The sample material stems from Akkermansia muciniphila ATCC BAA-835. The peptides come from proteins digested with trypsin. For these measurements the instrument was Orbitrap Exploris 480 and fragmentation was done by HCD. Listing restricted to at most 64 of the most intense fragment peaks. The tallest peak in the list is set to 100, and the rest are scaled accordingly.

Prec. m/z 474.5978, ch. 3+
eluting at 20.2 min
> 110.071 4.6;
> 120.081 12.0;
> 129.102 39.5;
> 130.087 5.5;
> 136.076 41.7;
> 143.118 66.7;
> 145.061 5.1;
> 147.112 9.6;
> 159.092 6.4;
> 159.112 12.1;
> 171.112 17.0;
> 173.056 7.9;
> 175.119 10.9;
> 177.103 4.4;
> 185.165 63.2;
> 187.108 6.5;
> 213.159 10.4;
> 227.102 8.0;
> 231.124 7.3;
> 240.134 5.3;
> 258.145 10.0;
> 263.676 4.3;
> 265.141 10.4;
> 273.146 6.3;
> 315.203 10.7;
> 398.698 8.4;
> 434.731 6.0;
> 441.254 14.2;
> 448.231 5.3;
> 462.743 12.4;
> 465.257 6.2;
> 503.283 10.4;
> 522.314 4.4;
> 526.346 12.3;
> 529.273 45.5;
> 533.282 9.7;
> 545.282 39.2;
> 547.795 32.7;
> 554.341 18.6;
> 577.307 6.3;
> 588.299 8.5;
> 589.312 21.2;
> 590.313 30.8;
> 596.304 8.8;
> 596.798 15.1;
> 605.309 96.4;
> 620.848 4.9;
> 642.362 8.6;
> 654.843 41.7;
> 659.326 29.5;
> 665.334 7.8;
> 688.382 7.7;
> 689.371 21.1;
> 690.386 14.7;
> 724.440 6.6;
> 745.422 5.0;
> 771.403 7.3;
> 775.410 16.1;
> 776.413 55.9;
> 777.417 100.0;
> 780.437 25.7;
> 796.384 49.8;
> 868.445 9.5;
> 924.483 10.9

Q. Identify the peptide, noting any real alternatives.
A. LVDGLKHNPWSR 0.90

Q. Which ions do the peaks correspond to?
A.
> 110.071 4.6 [Imm-H];
> 120.081 12.0 [?];
> 129.102 39.5 [?];
> 130.087 5.5 [?];
> 136.076 41.7 [?];
> 143.118 66.7 [?];
> 145.061 5.1 [?];
> 147.112 9.6 [?];
> 159.092 6.4 [Imm-W];
> 159.112 12.1 [?];
> 171.112 17.0 [?];
> 173.056 7.9 [?];
> 175.119 10.9 [y1];
> 177.103 4.4 [?];
> 185.165 63.2 [a2];
> 187.108 6.5 [?];
> 213.159 10.4 [b2];
> 227.102 8.0 [?];
> 231.124 7.3 [?];
> 240.134 5.3 [?];
> 258.145 10.0 [?];
> 263.676 4.3 [?];
> 265.141 10.4 [?];
> 273.146 6.3 [y4²⁺];
> 315.203 10.7 [?];
> 398.698 8.4 [y6²⁺];
> 434.731 6.0 [?];
> 441.254 14.2 [?];
> 448.231 5.3 [y3];
> 462.743 12.4 [y7²⁺];
> 465.257 6.2 [?];
> 503.283 10.4 [?];
> 522.314 4.4 [?];
> 526.346 12.3 [?];
> 529.273 45.5 [?];
> 533.282 9.7 [?];
> 545.282 39.2 [y4];
> 547.795 32.7 [y9²⁺];
> 554.341 18.6 [?];
> 577.307 6.3 [?];
> 588.299 8.5 [?];
> 589.312 21.2 [?];
> 590.313 30.8 [?];
> 596.304 8.8 [y10-H2O²⁺];
> 596.798 15.1 [y10-NH3²⁺];
> 605.309 96.4 [y10²⁺];
> 620.848 4.9 [?];
> 642.362 8.6 [?];
> 654.843 41.7 [y11²⁺];
> 659.326 29.5 [y5];
> 665.334 7.8 [?];
> 688.382 7.7 [?];
> 689.371 21.1 [?];
> 690.386 14.7 [?];
> 724.440 6.6 [?];
> 745.422 5.0 [?];
> 771.403 7.3 [?];
> 775.410 16.1 [?];
> 776.413 55.9 [?];
> 777.417 100.0 [?];
> 780.437 25.7 [?];
> 796.384 49.8 [y6];
> 868.445 9.5 [?];
> 924.483 10.9 [y7]
Probable second peptide in the scan: VRGQIPELPQER/3 at m/z 474.60, with b4 441.254, y4 529.273, b5 554.341, y6 771.403, b7 780.437, y7 868.445